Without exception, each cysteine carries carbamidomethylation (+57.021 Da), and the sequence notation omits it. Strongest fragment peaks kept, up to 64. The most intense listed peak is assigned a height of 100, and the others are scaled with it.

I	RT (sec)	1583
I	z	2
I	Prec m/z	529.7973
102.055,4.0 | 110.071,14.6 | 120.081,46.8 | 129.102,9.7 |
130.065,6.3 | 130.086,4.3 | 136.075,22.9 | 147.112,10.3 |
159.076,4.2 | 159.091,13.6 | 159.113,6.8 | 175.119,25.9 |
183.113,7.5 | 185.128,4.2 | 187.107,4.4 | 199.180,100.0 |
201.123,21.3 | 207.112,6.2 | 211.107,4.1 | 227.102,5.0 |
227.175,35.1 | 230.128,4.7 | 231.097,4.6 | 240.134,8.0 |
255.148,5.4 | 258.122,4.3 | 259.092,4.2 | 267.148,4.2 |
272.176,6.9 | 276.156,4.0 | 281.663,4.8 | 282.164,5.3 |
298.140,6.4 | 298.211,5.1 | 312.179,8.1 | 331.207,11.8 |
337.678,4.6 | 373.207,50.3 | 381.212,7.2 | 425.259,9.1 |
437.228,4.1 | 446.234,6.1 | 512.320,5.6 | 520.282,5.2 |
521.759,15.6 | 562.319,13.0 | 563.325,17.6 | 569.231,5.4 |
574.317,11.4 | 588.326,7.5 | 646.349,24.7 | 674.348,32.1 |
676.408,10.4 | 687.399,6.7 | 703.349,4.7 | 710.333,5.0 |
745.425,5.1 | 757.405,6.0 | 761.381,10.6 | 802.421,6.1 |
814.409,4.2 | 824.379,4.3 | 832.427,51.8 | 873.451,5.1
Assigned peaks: 147.112 = y1; 276.156 = y2; 373.207 = y3; 674.348 = y6; 337.678 = y6(2+); 761.381 = y7; 832.427 = y8; 227.175 = b2; 298.211 = b3; 129.102 = y1-H2O; 130.086 = y1-NH3; 814.409 = y8-H2O; 199.180 = a2; 159.076 = internal AS; 185.128 = internal IA; 227.102 = internal PE; 102.055 = imm. E; 120.081 = imm. F
Plausible peptides: {"LIASPGFPEK": 0.99}
Modifications: none
Molecular formula: C50H79N11O14
Theoretical neutral mass: 1057.5808 Da
Bond coverage: 6 of 9
Observed mass: 1057.580 Da
Order not shown by the fragments: P5-F7

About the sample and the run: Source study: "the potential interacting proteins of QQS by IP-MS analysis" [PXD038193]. Source species: Arabidopsis thaliana. Sample details: material: anthers; time: flower stage 12-15; genotype: QQS overexpression (35S:QQS-Flag); extract: anti-FLAG immunoprecipitation. Protein cleavage by trypsin. Fragment spectra were generated by HCD and measured on LTQ.